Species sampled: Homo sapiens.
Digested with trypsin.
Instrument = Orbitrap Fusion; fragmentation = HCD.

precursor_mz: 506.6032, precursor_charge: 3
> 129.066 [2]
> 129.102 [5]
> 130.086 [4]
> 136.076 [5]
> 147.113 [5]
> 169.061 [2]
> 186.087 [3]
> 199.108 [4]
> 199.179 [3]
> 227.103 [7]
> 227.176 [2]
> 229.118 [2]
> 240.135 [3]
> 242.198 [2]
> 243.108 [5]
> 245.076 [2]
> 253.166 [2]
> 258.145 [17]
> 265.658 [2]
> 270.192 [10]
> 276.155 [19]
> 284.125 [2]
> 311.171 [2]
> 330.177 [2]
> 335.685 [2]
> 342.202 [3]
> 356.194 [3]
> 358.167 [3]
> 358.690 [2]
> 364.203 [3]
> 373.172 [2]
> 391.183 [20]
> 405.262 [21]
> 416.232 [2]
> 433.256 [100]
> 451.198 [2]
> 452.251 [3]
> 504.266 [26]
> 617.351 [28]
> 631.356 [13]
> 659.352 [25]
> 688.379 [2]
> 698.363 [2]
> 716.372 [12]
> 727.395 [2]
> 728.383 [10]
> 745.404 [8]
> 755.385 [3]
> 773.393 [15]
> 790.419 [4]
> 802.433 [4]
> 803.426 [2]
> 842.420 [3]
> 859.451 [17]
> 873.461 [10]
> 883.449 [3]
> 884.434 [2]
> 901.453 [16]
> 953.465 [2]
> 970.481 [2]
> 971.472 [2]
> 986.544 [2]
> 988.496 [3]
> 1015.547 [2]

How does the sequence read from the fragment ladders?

At charge 3+, a precursor m/z of 506.6032 gives a neutral mass of 1516.788 Da.

With water plus a proton (19.018) as the starting point, the y ladder from the C-terminus reads:
y1 147.113: +128.095 = K
y2 276.155: +129.042 = E
y3 391.183: +115.028 = D
y4 504.266: +113.083 = L/I
y5 617.351: +113.085 = L/I
y6 745.404: +128.053 = Q
y7 802.433: +57.029 = G
y8 859.451: +57.018 = G
y9 988.496: +129.045 = E
Intact peptide (MH+) less the final y ion: 529.30 = an unresolved gap

Here is the b series, read from the N-terminus and starting from a proton (1.007):
b2 270.192: +269.185 = a mass that would fit L/I + R
b3 433.256: +163.064 = Y
b5 659.352: +226.096 = a mass that would fit E + P
b6 716.372: +57.020 = G
b7 773.393: +57.021 = G
b8 901.453: +128.060 = Q

The complement of y 988.496 lies 97.05 from b 433.256: P

Putting the steps together: <269.185>YPEGGQLLDEK. This is not a full sequence. Leu and Ile weigh the same, so both are written L.

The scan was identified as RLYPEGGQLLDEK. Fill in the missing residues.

269.185: RL, 269.185 by calculation
Calculated mass 1516.789 Da; observed 1516.788 Da.

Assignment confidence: near certain, 99%
Assigned peaks:
129.10 y1-18
130.09 y1-17
136.08 imm. Y
147.11 y1
186.09 int GQ
199.11 int PE-28
199.18 int LL-28
227.10 int PE
227.18 int LL
229.12 int LD
242.20 a2
243.11 int GGQ
245.08 int DE
253.17 b2-17
258.15 y2-18
265.66 b4(2+)
270.19 b2
276.16 y2
284.13 int PEG
330.18 b5(2+)
342.20 int LLD
356.19 int GGQL
358.69 b6(2+)
364.20 y6-18(2+)
373.17 y3-18
391.18 y3
405.26 a3
416.23 b3-17
433.26 b3
504.27 y4
617.35 y5
631.36 a5
659.35 b5
688.38 a6
698.36 b6-18
716.37 b6
727.40 y6-18
728.38 y6-17
745.40 y6
755.39 b7-18
773.39 b7
802.43 y7
842.42 y8-17
859.45 y8
873.46 a8
883.45 b8-18
884.43 b8-17
901.45 b8
970.48 y9-18
971.47 y9-17
988.50 y9